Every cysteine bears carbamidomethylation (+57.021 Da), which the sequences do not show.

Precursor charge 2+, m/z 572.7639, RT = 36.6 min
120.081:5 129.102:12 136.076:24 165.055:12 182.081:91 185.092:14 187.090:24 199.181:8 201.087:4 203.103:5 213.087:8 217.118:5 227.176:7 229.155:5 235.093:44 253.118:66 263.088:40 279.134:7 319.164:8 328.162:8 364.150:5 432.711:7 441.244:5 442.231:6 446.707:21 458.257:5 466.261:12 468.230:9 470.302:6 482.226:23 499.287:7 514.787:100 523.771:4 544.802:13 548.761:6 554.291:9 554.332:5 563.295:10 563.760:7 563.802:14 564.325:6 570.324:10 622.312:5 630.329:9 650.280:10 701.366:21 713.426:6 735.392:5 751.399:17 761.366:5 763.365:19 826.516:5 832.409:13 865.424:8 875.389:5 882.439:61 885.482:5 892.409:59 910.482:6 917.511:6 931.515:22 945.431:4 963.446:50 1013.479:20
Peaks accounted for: y1 +Y (182.081); y2 +A (253.118); y6 (751.399); y7 +M (882.439); y8 +M (1013.479); b2 +MM (263.088); b5 +MKQ (650.280); b6 +L (763.365); b7 +E (892.409); b7^2+ (446.707); b8 +A (963.446); b8^2+ (482.226); y3-H2O (364.150); b7-NH3 (875.389); b8-H2O (945.431); a2 (235.093); precursor-H2O^2+ (563.760); internal EA (201.087); internal QLEA (442.231); internal KQLE (499.287); imm. Y (136.076)
Peptide call: MMMKQLEAY
Conf.: 99%
Mods: none
Chemical formula: C49H81N11O14S3
Share of listed intensity explained: 56%

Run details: Sample conditions: run type: standard. Fragmentation | HCD. These are synthetic peptides, not a digest.